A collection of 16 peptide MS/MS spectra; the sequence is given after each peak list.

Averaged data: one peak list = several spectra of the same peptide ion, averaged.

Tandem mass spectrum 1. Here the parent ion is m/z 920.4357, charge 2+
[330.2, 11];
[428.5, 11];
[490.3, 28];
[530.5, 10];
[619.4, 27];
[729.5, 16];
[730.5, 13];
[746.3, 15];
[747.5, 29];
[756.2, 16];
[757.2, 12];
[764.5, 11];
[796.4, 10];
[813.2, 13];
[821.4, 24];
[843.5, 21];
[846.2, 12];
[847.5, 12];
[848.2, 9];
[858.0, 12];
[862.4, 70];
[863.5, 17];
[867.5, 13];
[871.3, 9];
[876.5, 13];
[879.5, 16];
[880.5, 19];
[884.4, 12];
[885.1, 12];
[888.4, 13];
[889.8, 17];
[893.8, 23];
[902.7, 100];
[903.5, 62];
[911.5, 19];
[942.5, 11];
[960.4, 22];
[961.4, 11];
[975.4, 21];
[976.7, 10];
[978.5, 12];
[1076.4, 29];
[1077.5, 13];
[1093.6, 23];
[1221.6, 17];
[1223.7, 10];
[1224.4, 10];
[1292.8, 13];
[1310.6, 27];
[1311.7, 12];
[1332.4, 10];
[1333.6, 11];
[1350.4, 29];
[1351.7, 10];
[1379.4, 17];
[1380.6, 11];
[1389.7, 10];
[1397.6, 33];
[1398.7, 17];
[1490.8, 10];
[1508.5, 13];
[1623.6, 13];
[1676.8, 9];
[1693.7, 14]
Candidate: TLDISSM(ox)TLDQEGTNAK
Confidence in the match: confident
Alternatives: none in contention
Share of listed intensity explained: 48%
Cleavages seen: 12 of 16
Peak assignments: 330.2 [b3] | 490.3 [y5] | 619.4 [y6] | 746.3 [b7-H2O] | 747.5 [y7] | 756.2 [y14 2+] | 764.5 [b7] | 847.5 [b8-H2O] | 862.4 [y8] | 863.5 [y8 isotope] | 911.5 [precursor-H2O 2+] | 960.4 [b9-H2O] | 961.4 [b9-H2O isotope] | 975.4 [y9] | 978.5 [b9] | 1076.4 [y10] | 1077.5 [y10 isotope] | 1093.6 [b10] | 1221.6 [b11] | 1223.7 [y11] | 1310.6 [y12] | 1311.7 [y12 isotope] | 1333.6 [b12-NH3] | 1389.7 [b13-H2O] | 1397.6 [y13] | 1398.7 [y13 isotope] | 1490.8 [b14-H2O] | 1508.5 [b14] | 1676.8 [b16-NH3] | 1693.7 [b16]

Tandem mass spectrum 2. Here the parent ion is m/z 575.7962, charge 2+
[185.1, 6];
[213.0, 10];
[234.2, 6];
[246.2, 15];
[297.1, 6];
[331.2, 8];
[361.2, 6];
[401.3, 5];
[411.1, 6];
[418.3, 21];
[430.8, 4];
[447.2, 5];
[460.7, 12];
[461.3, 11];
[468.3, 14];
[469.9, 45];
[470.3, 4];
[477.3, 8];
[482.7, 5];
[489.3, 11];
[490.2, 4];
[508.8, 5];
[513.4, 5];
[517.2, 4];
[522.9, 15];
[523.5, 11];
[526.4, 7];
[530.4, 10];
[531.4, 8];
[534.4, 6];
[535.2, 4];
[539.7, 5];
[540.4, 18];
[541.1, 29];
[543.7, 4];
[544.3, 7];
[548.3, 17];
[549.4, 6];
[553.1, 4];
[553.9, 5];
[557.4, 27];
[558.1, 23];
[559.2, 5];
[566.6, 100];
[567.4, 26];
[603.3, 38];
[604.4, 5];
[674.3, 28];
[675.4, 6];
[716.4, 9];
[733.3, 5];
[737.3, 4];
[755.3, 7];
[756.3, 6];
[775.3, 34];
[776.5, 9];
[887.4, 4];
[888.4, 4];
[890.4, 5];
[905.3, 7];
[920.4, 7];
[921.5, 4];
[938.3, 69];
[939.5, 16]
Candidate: VLYTANAGDAR
Confidence in the match: confident
Alternatives: none in contention
Share of listed intensity explained: 57%
Cleavages seen: 8 of 10
Peak assignments: 185.1 [a2] | 213.0 [b2] | 246.2 [y2] | 361.2 [y3] | 418.3 [y4] | 469.9 [y9 2+] | 477.3 [b4] | 489.3 [y5] | 490.2 [y5 isotope] | 530.4 [b5-H2O] | 548.3 [b5] | 549.4 [b5 isotope] | 566.6 [precursor-H2O 2+] | 603.3 [y6] | 604.4 [y6 isotope] | 674.3 [y7] | 675.4 [y7 isotope] | 716.4 [b7-NH3] | 733.3 [b7] | 775.3 [y8] | 887.4 [b9-H2O] | 905.3 [b9] | 920.4 [y9-H2O] | 938.3 [y9]

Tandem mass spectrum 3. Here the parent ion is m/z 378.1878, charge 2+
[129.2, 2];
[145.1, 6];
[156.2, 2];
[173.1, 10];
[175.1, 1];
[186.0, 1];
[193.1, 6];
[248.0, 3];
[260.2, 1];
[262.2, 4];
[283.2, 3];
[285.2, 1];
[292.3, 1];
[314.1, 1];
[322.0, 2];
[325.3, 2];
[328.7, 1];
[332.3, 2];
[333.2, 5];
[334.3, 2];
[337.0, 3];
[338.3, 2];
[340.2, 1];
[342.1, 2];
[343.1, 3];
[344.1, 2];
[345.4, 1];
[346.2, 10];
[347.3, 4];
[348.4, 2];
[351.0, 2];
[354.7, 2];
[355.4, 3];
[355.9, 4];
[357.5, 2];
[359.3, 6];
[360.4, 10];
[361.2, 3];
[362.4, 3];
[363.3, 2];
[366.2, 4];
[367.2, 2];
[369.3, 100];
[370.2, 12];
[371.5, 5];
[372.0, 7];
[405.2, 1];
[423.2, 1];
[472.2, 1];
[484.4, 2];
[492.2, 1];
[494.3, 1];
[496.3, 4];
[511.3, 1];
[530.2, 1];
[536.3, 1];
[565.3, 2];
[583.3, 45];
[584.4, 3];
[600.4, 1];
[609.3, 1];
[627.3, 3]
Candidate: TASYASR
Confidence in the match: probable
Alternatives: none in contention
Share of listed intensity explained: 55%
Cleavages seen: 4 of 6
Peak assignments: 145.1 [a2] | 173.1 [b2] | 262.2 [y2] | 333.2 [y3] | 369.3 [precursor-H2O 2+] | 496.3 [y4] | 565.3 [y5-H2O] | 583.3 [y5] | 584.4 [y5 isotope]

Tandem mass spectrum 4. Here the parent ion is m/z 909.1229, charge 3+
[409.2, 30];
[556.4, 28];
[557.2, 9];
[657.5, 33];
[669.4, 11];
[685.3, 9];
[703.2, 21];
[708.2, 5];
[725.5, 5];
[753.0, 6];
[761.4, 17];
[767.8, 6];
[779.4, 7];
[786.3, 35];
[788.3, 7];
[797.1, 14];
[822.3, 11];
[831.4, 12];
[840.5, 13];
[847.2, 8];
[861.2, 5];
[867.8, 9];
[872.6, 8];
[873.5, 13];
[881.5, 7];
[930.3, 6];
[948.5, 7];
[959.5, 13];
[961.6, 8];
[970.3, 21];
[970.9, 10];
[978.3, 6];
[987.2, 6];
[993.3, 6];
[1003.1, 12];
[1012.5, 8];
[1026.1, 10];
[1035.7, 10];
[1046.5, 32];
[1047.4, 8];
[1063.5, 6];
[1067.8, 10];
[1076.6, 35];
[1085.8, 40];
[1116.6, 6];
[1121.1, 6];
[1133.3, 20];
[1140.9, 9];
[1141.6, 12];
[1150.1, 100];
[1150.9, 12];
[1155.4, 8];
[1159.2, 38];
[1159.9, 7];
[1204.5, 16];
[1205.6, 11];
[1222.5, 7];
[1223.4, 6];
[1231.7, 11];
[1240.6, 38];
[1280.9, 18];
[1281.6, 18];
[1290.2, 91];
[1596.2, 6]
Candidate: VASMQSVSGTGANFLAASFIETFYVK
Confidence in the match: probable
Alternatives: none in contention
Share of listed intensity explained: 76%
Cleavages seen: 14 of 25
Peak assignments: 409.2 [y3] | 556.4 [y4] | 657.5 [y5] | 669.4 [b14 2+] | 685.3 [b7-H2O] | 703.2 [b7] | 761.4 [b16 2+] | 786.3 [y6] | 797.1 [b17 2+] | 831.4 [b18-H2O 2+] | 840.5 [b18 2+] | 847.2 [b9] | 861.2 [y15 2+] | 881.5 [y7-H2O] | 930.3 [b10-H2O] | 948.5 [b10] | 959.5 [y18-H2O 2+] | 961.6 [b20-H2O 2+] | 970.3 [b20 2+] | 1003.1 [y19-H2O 2+] | 1012.5 [y19 2+] | 1026.1 [b21-H2O 2+] | 1046.5 [y8] | 1047.4 [y8 isotope] | 1076.6 [b12 or b22-H2O 2+] | 1085.8 [b22 2+] | 1116.6 [y9-NH3] | 1133.3 [y9] | 1150.1 [b23-H2O 2+] | 1159.2 [b23 2+] | 1204.5 [y10] | 1205.6 [y10 isotope] | 1231.7 [b24-H2O 2+] | 1240.6 [b24 2+] | 1290.2 [b25 2+]

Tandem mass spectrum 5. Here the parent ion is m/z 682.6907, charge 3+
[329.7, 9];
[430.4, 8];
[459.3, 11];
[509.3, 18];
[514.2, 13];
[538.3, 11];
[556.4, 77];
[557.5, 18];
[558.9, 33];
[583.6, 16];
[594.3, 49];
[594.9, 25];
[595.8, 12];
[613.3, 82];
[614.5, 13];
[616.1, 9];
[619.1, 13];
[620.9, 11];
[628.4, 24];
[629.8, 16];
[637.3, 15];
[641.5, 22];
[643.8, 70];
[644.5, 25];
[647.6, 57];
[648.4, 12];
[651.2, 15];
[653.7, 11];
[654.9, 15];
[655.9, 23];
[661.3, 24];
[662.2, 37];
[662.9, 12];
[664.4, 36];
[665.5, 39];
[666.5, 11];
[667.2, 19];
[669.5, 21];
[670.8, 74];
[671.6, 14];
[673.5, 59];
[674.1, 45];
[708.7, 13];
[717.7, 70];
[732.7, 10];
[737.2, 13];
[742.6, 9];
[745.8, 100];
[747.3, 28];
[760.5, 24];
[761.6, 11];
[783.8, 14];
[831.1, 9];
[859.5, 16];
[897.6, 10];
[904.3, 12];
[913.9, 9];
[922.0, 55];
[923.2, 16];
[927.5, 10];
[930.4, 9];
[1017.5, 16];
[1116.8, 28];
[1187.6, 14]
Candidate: TPDEAPPPVIVAVM(ox)GPPGTGK
Confidence in the match: confident
Alternatives: none in contention
Share of listed intensity explained: 46%
Cleavages seen: 9 of 20
Peak assignments: 430.4 [y9 2+] | 459.3 [y5] | 509.3 [b10 2+] | 514.2 [b5] | 538.3 [y6-H2O] | 556.4 [y6] | 557.5 [y6 isotope] | 558.9 [b11 2+] | 594.3 [b12 2+] | 613.3 [y7] | 643.8 [b13 2+] | 717.7 [b14 2+] | 737.2 [b15-H2O 2+] | 745.8 [b15 2+] | 760.5 [y8] | 761.6 [y8 isotope] | 859.5 [y9] | 922.0 [b19 2+] | 930.4 [y10] | 1017.5 [b10] | 1116.8 [b11] | 1187.6 [b12]

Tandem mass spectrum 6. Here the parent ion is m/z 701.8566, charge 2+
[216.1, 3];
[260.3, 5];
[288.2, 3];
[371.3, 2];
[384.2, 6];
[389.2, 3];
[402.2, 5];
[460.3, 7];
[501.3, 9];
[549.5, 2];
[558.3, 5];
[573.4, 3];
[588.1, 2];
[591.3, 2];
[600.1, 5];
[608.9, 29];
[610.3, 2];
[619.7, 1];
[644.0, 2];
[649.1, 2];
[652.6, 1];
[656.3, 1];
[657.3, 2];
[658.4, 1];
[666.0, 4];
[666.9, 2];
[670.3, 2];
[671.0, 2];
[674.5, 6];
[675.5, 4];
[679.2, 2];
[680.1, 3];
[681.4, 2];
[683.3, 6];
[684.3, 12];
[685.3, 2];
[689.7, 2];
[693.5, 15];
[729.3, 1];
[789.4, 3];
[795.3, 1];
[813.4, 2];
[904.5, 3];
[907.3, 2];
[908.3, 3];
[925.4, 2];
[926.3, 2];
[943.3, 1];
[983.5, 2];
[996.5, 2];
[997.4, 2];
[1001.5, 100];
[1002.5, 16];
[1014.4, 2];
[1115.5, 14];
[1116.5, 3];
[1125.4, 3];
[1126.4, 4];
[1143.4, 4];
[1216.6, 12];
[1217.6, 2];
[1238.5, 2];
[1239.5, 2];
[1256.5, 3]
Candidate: SVTNPDDTIAELK
Confidence in the match: confident
Alternatives: none in contention
Share of listed intensity explained: 71%
Cleavages seen: 11 of 12
Peak assignments: 288.2 [b3] | 371.3 [y3-H2O] | 384.2 [b4-H2O] | 389.2 [y3] | 402.2 [b4] | 460.3 [y4] | 501.3 [y9 2+] | 558.3 [y10 2+] | 573.4 [y5] | 608.9 [y11 2+] | 674.5 [y6] | 729.3 [b7] | 789.4 [y7] | 904.5 [y8] | 925.4 [b9-H2O] | 983.5 [y9-H2O] | 996.5 [b10-H2O] | 997.4 [b10-NH3] | 1001.5 [y9] | 1002.5 [y9 isotope] | 1115.5 [y10] | 1116.5 [y10 isotope] | 1125.4 [b11-H2O] | 1126.4 [b11-NH3] | 1143.4 [b11] | 1216.6 [y11] | 1217.6 [y11 isotope] | 1256.5 [b12]

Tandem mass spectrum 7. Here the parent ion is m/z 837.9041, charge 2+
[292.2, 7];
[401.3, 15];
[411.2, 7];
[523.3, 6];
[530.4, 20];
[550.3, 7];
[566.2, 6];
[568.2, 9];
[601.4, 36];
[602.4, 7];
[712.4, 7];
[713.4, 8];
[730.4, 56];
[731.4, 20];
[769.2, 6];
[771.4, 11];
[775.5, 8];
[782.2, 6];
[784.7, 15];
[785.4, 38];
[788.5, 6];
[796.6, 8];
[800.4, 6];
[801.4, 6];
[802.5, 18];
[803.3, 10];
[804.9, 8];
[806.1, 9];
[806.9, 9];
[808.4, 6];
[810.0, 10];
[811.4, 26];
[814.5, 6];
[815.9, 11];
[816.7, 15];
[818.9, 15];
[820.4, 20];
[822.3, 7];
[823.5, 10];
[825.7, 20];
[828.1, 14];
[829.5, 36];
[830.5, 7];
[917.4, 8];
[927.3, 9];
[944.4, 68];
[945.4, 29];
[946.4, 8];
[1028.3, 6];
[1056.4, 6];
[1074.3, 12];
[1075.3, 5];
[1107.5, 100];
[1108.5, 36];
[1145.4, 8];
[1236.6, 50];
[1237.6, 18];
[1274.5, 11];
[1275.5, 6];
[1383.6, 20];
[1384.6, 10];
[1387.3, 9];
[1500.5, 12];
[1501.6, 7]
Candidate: YGAFEYDVEAELIR
Confidence in the match: confident
Alternatives: none in contention
Share of listed intensity explained: 62%
Cleavages seen: 10 of 13
Peak assignments: 292.2 [b3] | 401.3 [y3] | 411.2 [a4] | 530.4 [y4] | 550.3 [b5-H2O] | 568.2 [b5] | 601.4 [y5] | 602.4 [y5 isotope] | 712.4 [y6-H2O] | 730.4 [y6] | 811.4 [y7-H2O] | 829.5 [y7] | 830.5 [y7 isotope] | 917.4 [a8] | 927.3 [b8-H2O] | 944.4 [y8] | 1056.4 [b9-H2O] | 1074.3 [b9] | 1075.3 [b9 isotope] | 1107.5 [y9] | 1108.5 [y9 isotope] | 1145.4 [b10] | 1236.6 [y10] | 1237.6 [y10 isotope] | 1274.5 [b11] | 1275.5 [b11 isotope] | 1383.6 [y11] | 1384.6 [y11 isotope] | 1500.5 [b13] | 1501.6 [b13 isotope]

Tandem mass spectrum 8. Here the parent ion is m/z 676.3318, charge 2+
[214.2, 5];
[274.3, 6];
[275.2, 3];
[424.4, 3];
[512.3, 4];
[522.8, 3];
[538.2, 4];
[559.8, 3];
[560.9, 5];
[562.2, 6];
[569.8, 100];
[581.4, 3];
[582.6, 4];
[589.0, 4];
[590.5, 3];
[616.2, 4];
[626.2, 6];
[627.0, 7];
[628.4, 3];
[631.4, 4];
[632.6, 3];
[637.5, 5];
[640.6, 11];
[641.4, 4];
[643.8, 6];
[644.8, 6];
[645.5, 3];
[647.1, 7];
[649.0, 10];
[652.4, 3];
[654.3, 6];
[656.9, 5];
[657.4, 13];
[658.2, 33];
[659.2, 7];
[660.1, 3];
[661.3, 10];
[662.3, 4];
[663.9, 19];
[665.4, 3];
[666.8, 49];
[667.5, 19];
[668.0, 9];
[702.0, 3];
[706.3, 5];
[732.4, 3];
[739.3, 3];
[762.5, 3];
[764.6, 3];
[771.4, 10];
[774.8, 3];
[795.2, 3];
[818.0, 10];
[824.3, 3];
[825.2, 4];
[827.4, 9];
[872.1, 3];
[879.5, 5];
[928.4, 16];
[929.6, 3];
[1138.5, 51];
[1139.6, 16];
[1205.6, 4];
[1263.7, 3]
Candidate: VNPITC(cam)EYLDK
Confidence in the match: confident
Alternatives: none in contention
Share of listed intensity explained: 40%
Cleavages seen: 6 of 10
Peak assignments: 214.2 [b2] | 424.4 [b4] | 538.2 [y4] | 569.8 [y9 2+] | 627.0 [y10 2+] | 657.4 [a6] | 827.4 [y6] | 928.4 [y7] | 929.6 [y7 isotope] | 1138.5 [y9] | 1139.6 [y9 isotope] | 1205.6 [b10]

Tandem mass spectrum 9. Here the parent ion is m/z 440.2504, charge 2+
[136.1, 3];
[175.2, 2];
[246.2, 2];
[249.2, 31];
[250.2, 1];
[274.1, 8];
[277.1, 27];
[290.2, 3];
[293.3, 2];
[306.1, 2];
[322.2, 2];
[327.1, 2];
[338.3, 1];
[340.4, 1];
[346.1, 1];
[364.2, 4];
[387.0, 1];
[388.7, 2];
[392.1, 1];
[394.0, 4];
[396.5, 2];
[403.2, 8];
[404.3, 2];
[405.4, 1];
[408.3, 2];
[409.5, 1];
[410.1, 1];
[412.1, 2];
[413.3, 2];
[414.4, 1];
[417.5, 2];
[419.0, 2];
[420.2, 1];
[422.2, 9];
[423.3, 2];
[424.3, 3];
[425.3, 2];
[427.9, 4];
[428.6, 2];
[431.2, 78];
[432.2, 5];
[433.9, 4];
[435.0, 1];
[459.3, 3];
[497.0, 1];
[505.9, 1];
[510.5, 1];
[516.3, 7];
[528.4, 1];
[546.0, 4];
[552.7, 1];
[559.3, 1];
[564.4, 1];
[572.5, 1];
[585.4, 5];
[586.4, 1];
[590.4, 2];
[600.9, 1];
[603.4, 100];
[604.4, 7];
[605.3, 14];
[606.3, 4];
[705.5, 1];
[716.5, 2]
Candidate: YLSLLDR
Confidence in the match: confident
Alternatives: none in contention
Share of listed intensity explained: 70%
Cleavages seen: 4 of 6
Peak assignments: 249.2 [a2] | 277.1 [b2] | 290.2 [y2] | 364.2 [b3] | 403.2 [y3] | 404.3 [y3 isotope] | 431.2 [precursor-H2O 2+] | 459.3 [b4-H2O] | 516.3 [y4] | 585.4 [y5-H2O] | 586.4 [y5-H2O isotope] | 603.4 [y5] | 604.4 [y5 isotope]

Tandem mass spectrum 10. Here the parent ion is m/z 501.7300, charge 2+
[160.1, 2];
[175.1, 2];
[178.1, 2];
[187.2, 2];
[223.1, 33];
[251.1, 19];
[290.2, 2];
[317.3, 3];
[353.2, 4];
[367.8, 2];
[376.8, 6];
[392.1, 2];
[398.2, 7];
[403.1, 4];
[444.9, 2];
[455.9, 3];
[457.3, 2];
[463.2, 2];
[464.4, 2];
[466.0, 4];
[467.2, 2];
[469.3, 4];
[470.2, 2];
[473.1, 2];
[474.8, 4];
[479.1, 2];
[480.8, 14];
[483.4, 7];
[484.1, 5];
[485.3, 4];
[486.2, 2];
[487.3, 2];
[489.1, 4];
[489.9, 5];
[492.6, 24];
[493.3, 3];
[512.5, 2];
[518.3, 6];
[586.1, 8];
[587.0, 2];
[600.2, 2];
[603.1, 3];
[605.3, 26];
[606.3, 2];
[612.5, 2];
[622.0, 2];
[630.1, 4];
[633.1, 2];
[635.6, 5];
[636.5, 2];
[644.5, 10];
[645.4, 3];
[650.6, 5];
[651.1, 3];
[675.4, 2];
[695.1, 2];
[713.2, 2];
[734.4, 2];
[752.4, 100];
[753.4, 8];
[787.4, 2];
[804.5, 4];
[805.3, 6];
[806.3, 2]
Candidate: SYFSDLDR
Confidence in the match: confident
Alternatives: none in contention
Share of listed intensity explained: 57%
Cleavages seen: 6 of 7
Peak assignments: 175.1 [y1] | 223.1 [a2] | 251.1 [b2] | 290.2 [y2] | 398.2 [b3] | 492.6 [precursor-H2O 2+] | 518.3 [y4] | 600.2 [b5] | 605.3 [y5] | 606.3 [y5 isotope] | 734.4 [y6-H2O] | 752.4 [y6] | 753.4 [y6 isotope]

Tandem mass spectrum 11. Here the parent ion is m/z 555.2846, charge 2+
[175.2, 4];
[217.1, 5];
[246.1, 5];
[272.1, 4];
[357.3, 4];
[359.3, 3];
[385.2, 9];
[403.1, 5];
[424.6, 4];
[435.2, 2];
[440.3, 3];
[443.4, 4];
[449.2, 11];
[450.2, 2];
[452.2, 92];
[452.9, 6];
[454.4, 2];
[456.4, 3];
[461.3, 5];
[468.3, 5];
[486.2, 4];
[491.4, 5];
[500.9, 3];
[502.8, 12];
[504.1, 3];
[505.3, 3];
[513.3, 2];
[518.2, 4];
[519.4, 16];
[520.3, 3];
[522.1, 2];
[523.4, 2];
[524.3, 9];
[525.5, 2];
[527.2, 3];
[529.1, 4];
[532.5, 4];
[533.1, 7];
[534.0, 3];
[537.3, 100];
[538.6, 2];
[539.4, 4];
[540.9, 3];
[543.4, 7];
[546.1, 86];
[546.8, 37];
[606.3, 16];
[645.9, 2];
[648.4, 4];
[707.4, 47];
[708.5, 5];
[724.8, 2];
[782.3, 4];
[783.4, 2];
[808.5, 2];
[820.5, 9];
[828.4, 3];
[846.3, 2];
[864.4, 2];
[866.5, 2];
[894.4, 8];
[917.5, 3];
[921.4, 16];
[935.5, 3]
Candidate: TSTITSC(cam)LAR
Confidence in the match: confident
Alternatives: none in contention
Share of listed intensity explained: 51%
Cleavages seen: 8 of 9
Peak assignments: 175.2 [y1] | 246.1 [y2] | 272.1 [b3-H2O] | 359.3 [y3] | 385.2 [b4-H2O] | 403.1 [b4] | 452.2 [y8-H2O 2+] | 486.2 [b5-H2O] | 519.4 [y4] | 520.3 [y4 isotope] | 546.1 [precursor-H2O 2+] | 606.3 [y5] | 707.4 [y6] | 708.5 [y6 isotope] | 820.5 [y7] | 864.4 [b8] | 917.5 [b9-H2O] | 921.4 [y8] | 935.5 [b9]

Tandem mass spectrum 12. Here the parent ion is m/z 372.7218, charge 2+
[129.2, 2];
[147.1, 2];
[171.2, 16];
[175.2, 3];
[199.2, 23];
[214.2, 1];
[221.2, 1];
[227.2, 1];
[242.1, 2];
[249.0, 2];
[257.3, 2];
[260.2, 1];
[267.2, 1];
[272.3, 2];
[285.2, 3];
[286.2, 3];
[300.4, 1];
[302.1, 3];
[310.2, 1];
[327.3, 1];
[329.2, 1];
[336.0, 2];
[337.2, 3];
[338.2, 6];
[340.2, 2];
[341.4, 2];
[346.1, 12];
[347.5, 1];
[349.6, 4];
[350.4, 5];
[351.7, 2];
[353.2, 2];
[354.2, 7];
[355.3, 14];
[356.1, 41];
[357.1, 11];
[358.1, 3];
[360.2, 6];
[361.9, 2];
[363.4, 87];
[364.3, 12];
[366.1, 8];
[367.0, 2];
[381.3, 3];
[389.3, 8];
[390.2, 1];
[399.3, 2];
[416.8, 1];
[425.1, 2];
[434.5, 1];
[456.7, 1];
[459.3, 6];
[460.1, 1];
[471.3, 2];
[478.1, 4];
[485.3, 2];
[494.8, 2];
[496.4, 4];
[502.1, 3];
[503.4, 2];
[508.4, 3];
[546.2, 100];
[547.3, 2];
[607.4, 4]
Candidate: VVSLGNR
Confidence in the match: probable
Alternatives: none in contention
Share of listed intensity explained: 55%
Cleavages seen: 4 of 6
Peak assignments: 171.2 [a2] | 175.2 [y1] | 199.2 [b2] | 286.2 [b3] | 346.1 [y3] | 363.4 [precursor-H2O 2+] | 381.3 [b4-H2O] | 459.3 [y4] | 460.1 [y4 isotope] | 546.2 [y5] | 547.3 [y5 isotope]

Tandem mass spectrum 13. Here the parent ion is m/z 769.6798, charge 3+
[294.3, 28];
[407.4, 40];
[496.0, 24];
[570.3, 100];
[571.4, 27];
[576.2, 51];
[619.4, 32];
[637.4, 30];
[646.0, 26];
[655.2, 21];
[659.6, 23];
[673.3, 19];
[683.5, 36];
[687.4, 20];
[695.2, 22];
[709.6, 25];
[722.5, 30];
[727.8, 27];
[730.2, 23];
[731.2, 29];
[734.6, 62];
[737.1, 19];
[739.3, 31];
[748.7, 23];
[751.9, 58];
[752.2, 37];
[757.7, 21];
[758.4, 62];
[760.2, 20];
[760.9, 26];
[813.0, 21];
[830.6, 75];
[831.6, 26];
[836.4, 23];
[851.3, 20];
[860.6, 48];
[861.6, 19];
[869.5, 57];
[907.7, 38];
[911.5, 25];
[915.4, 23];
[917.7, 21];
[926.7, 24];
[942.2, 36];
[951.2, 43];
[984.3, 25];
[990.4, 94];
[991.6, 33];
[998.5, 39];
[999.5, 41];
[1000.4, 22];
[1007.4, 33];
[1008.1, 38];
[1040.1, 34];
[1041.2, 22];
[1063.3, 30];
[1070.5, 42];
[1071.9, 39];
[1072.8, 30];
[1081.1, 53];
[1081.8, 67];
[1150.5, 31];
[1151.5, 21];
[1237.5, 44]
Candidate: YPSSHTYYASC(cam)C(cam)FLYLFK
Confidence in the match: confident
Alternatives: none in contention
Share of listed intensity explained: 48%
Cleavages seen: 12 of 17
Peak assignments: 294.3 [y2] | 407.4 [y3] | 496.0 [y7 2+] | 570.3 [y4] | 571.4 [y4 isotope] | 619.4 [y9 2+] | 646.0 [y10-H2O 2+] | 655.2 [y10 2+ or b6-H2O] | 659.6 [b11 2+] | 673.3 [b6] | 683.5 [y5] | 739.3 [b12 2+] | 813.0 [b13 2+] | 830.6 [y6] | 831.6 [y6 isotope] | 836.4 [b7] | 869.5 [b14 2+] | 951.2 [b15 2+] | 990.4 [y7] | 991.6 [y7 isotope] | 999.5 [b8] | 1000.4 [b8 isotope] | 1007.4 [b16 2+] | 1070.5 [b9] | 1081.1 [b17 2+] | 1150.5 [y8] | 1151.5 [y8 isotope] | 1237.5 [y9]

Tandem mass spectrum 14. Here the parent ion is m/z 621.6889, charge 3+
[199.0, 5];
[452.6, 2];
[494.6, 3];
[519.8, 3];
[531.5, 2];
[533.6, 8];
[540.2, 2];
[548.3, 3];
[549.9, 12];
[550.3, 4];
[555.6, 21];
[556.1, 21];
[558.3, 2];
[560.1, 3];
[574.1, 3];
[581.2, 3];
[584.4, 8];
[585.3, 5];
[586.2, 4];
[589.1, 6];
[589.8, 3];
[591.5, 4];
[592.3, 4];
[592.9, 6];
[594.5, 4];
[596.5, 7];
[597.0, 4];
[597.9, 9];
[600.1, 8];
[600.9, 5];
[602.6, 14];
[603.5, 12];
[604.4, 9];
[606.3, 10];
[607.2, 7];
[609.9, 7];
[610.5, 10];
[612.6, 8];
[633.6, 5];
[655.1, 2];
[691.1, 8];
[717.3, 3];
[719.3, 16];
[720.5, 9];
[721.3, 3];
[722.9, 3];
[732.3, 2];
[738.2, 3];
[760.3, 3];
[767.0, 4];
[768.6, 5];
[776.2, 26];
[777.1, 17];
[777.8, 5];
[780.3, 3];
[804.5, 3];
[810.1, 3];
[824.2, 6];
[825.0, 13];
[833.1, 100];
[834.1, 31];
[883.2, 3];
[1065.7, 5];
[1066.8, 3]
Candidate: VVINGDSLPSILMHVIR
Confidence in the match: confident
Alternatives: none in contention
Share of listed intensity explained: 39%
Cleavages seen: 7 of 16
Peak assignments: 199.0 [b2] | 549.9 [y15-H2O 3+] | 555.6 [y15 3+] | 633.6 [y11 2+] | 691.1 [y12 2+] | 719.3 [y13 2+] | 768.6 [y6] | 776.2 [y14 2+] | 833.1 [y15 2+] | 1065.7 [y9] | 1066.8 [y9 isotope]

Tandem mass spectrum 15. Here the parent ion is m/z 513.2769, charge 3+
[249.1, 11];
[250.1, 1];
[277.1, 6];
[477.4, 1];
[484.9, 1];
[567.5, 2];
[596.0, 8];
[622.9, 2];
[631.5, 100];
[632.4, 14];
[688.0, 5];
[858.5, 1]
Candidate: YLAGFQSGFLHGLK
Confidence in the match: probable
Alternatives: none in contention
Share of listed intensity explained: 83%
Cleavages seen: 3 of 13
Peak assignments: 249.1 [a2] | 277.1 [b2] | 596.0 [y11 2+] | 631.5 [y12 2+] | 858.5 [y8]

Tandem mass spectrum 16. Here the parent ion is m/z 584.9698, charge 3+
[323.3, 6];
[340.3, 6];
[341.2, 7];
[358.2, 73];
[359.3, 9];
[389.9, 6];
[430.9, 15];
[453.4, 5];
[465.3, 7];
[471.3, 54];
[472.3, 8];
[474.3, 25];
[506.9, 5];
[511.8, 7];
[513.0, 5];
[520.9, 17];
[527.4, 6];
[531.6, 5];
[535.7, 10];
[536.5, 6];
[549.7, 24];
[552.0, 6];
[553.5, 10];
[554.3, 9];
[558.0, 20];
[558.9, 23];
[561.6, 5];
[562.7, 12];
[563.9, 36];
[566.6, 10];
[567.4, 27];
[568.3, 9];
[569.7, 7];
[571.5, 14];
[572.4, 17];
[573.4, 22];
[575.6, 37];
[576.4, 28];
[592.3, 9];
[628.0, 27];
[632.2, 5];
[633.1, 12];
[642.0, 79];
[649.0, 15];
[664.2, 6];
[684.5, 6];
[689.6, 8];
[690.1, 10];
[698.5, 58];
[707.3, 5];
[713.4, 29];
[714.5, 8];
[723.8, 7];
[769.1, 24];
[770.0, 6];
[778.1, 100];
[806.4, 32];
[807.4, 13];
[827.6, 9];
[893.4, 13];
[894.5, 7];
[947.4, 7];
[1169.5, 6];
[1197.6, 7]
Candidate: VVNNHELSM(ox)EIIPNK
Confidence in the match: confident
Alternatives: none in contention
Share of listed intensity explained: 58%
Cleavages seen: 8 of 14
Peak assignments: 341.2 [y3-NH3] | 358.2 [y3] | 359.3 [y3 isotope] | 430.9 [y7 2+] | 465.3 [y8-H2O 2+] | 471.3 [y4] | 472.3 [y4 isotope] | 474.3 [y8 2+] | 511.8 [b9-H2O 2+] | 520.9 [b9 2+] | 567.4 [y5-NH3] | 568.3 [y5-NH3 isotope] | 642.0 [b11 2+] | 698.5 [b12 2+] | 713.4 [y6] | 714.5 [y6 isotope] | 769.1 [y13-H2O 2+] | 778.1 [y13 2+] | 806.4 [b7] | 807.4 [b7 isotope] | 827.6 [y14 2+] | 893.4 [b8] | 894.5 [b8 isotope] | 947.4 [y8] | 1169.5 [b10]

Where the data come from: Sample: Schizosaccharomyces pombe. Fragmentation used: CID. Fragment m/z values are accurate only to about 0.5.